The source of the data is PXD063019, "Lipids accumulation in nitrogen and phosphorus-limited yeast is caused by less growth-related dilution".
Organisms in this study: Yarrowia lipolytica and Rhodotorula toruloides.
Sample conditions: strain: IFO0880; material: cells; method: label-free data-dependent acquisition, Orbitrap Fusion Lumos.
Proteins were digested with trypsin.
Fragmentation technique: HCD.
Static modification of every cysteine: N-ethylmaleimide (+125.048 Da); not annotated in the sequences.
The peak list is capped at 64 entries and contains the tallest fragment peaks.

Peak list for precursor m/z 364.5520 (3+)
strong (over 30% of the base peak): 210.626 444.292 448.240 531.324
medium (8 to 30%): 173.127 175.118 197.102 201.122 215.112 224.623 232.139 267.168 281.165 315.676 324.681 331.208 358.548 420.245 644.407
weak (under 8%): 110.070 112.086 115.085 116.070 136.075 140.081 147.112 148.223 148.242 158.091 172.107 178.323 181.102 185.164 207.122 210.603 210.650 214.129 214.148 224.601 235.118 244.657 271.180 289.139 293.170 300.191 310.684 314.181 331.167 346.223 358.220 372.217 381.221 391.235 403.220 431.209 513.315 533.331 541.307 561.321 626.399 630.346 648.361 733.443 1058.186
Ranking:
* GRPHLSLVGR (99%)
Elemental formula: C47H82N18O12 | Theoretical neutral mass: 1090.6360 Da | Error: -1.6 ppm | Share of listed intensity explained: 76% | Order not fixed by the main ion series: G1-R2
Peak labels: 110.07 (imm(H)), 112.09 (imm(R-NH3)), 158.09 (y1-NH3), 173.13 (int LS-CO), 175.12 (y1), 197.10 (b2-NH3), 201.12 (int LS), 207.12 (int PH-CO), 214.13 (b2), 215.11 (y2-NH3), 224.62 (b4++), 232.14 (y2), 235.12 (int PH), 281.17 (b5++), 293.17 (b3-H2O), 300.19 (int SLV), 314.18 (y3-NH3), 315.68 (b6-H2O++), 324.68 (b6++), 331.21 (y3), 358.55 (precursor-H2O+++), 372.22 (b7-H2O++), 381.22 (b7++), 391.24 (y7++), 420.25 (a4), 431.21 (b4-NH3), 444.29 (y4), 448.24 (b4), 513.32 (y5-H2O), 531.32 (y5), 533.33 (a5), 561.32 (b5), 626.40 (y6-H2O), 630.35 (b6-H2O), 644.41 (y6), 648.36 (b6)